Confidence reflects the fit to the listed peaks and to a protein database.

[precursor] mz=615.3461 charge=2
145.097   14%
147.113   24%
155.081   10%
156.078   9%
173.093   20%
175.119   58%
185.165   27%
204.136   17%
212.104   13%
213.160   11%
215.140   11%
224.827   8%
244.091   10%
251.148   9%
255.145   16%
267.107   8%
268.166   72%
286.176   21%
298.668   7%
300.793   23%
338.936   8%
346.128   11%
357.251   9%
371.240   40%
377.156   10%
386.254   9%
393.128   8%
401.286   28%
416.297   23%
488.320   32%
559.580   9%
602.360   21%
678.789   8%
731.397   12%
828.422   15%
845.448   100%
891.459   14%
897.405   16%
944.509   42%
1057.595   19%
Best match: ATLVNEADKLR
P(correct): 99%
PTMs: none; Formula: C52H92N16O18; Monoisotopic mass: 1228.6776 Da; Precursor mass error: +0.1 ppm; Explained intensity: 59%; From protein: Aminopeptidase N (Anpep, P15684); Protein positions: 818-828; Residues whose order the peaks leave open: A1-T2, A7-D8, K9-L10
Fragment matches: y7 845.45 | b3-H2O 268.17 | y1 175.12 | y8 944.51 | internal-LV-CO 185.17 | y3 416.30 | y5 602.36 | b3 286.18 | b2 173.09 | y9 1057.60 | y7-NH3 828.42 | a2 145.10 | y6 731.40 | internal-TL 215.14 | internal-LV 213.16 | b2-H2O 155.08 | internal-NE 244.09

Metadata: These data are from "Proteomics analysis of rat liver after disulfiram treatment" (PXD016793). The sample was sourced from Rattus norvegicus. Sample conditions: strain: Sprague-Dawley; material: liver; treatment: none (standard diet alone); dose: 0 mg/kg body weight; medium: standard diet; time: 12 weeks. Digested with trypsin. How were the spectra acquired? On Q Exactive, using HCD.